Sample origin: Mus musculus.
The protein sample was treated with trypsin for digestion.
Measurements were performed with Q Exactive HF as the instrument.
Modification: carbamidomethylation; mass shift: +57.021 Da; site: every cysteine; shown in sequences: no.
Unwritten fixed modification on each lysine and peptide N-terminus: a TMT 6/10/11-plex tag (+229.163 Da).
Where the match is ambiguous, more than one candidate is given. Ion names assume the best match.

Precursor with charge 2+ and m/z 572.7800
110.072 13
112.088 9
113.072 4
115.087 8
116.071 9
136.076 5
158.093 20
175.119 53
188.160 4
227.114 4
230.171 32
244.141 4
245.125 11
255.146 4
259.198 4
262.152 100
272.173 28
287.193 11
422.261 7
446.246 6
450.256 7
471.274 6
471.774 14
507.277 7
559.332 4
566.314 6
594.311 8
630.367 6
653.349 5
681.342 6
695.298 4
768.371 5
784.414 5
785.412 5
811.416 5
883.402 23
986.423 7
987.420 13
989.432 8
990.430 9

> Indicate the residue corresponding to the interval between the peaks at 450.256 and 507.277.
It works out to 57.021, which fits glycine (G) (residue mass 57.021).

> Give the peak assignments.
{"y1 +R": 175.119, "y2 +S": 262.152, "y7": 695.298, "b1 +G": 287.193, "b2 +Y": 450.256, "b3 +G": 507.277, "b4 +S": 594.311, "b5 +S": 681.342, "b6 +S": 768.371, "b7 +D": 883.402, "y1-NH3": 158.093, "y2-H2O": 244.141, "y2-NH3": 245.125, "a1": 259.198, "a2": 422.261, "a4": 566.314, "a5": 653.349, "imm. R-NH3": 112.088, "imm. Y": 136.076, "tag ion": 230.171}

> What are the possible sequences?
1) GYGSSSDSR (confidence 0.99)

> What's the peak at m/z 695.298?
The identity of the m/z 695.298 peak is y7: the last 7 residues (GSSSDSR), charge 1+.

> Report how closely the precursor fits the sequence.
Error +8.3 ppm vs. calculated m/z 572.7752.

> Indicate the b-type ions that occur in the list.
b1, b2, b3, b4, b5, b6 and b7.